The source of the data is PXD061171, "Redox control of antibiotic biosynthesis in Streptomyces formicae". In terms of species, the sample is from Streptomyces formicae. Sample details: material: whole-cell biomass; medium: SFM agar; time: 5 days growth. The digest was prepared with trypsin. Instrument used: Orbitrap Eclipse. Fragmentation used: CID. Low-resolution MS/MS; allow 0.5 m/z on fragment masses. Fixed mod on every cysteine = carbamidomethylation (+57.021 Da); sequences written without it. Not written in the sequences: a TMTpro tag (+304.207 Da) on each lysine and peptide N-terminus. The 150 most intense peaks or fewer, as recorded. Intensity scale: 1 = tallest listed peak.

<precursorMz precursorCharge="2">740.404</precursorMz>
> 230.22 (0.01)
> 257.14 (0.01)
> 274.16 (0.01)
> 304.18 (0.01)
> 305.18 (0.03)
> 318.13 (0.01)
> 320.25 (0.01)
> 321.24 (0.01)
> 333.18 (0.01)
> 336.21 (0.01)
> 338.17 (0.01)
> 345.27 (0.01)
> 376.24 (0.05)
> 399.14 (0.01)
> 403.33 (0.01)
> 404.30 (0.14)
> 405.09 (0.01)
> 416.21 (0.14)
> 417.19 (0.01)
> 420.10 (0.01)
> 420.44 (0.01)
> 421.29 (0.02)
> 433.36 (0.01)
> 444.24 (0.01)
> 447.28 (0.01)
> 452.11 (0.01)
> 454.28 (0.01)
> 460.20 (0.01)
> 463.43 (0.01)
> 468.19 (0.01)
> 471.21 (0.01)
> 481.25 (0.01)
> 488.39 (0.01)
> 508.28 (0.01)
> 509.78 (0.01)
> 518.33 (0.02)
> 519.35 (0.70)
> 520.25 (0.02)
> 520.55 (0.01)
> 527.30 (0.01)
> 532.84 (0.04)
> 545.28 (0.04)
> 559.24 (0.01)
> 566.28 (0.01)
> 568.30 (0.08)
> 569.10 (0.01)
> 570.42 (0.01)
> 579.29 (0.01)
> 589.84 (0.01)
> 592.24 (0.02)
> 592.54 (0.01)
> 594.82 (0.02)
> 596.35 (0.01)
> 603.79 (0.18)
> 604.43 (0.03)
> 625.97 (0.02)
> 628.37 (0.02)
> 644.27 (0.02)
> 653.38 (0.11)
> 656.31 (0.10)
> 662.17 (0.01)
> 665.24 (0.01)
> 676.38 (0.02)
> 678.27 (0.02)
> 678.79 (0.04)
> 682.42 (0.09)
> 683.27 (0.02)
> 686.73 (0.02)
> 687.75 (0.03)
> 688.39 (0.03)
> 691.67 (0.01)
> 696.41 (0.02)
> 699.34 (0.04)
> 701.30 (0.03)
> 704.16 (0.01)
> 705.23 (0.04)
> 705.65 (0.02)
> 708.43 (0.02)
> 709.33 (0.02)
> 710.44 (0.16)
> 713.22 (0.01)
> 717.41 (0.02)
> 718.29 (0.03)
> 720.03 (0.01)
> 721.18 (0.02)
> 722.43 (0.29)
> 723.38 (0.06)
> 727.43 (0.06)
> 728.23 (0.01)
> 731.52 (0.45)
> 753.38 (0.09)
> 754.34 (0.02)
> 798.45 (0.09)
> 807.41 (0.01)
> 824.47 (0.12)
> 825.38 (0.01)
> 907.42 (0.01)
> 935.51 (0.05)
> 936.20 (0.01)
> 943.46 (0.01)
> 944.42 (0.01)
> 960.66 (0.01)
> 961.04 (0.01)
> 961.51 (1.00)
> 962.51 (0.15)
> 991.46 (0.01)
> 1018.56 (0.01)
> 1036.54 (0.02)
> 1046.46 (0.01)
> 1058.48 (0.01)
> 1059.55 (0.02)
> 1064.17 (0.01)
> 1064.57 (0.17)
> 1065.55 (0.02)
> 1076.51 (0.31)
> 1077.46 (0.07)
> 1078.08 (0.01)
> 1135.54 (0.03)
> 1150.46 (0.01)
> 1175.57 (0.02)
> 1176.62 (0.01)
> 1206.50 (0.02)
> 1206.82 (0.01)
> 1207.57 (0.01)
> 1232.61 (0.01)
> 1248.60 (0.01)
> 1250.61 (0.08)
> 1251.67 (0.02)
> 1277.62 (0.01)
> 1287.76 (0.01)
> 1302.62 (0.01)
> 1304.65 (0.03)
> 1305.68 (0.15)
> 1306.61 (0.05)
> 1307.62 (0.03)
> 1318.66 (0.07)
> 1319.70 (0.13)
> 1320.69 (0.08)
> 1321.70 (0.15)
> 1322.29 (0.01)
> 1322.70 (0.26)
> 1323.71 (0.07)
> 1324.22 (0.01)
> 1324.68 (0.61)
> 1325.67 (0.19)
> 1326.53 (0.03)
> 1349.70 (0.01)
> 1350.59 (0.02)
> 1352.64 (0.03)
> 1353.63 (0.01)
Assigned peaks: a1 = 376.24, b1 = 404.30, y4 = 416.21, y4 iso1 = 417.19, b2 = 519.35, b2 iso1 = 520.25, b7++ = 532.84, y5 = 545.28, b9++ = 603.79, a3 = 628.37, b10++ = 653.38, b3 = 656.31, y6 = 682.42, y6 iso1 = 683.27, a4 = 699.34, b4 = 727.43, b4 iso1 = 728.23, parent-H2O++ = 731.52, y7 = 753.38, y7 iso1 = 754.34, b5 = 798.45, y8 = 824.47, y8 iso1 = 825.38, b6 = 935.51, y9 = 961.51, y9 iso1 = 962.51, b7 = 1064.57, b7 iso1 = 1065.55, y10 = 1076.51, y10 iso1 = 1077.46, b8 = 1135.54, b9 = 1206.50, b10 = 1305.68, b10 iso1 = 1306.61
Candidate: VDHAAHEAAVR
Estimated confidence: 99%
Modifications: only the fixed ones
Calculated mass: 1478.7915 Da
Intensity explained: 56%
Protein: Cys-tRNA(Pro) deacylase YbaK (KY5_4088c, A0A291QC71)
Location: 81-91
Taxon: Streptomyces formicae
Precursor neutral mass: 1478.793 Da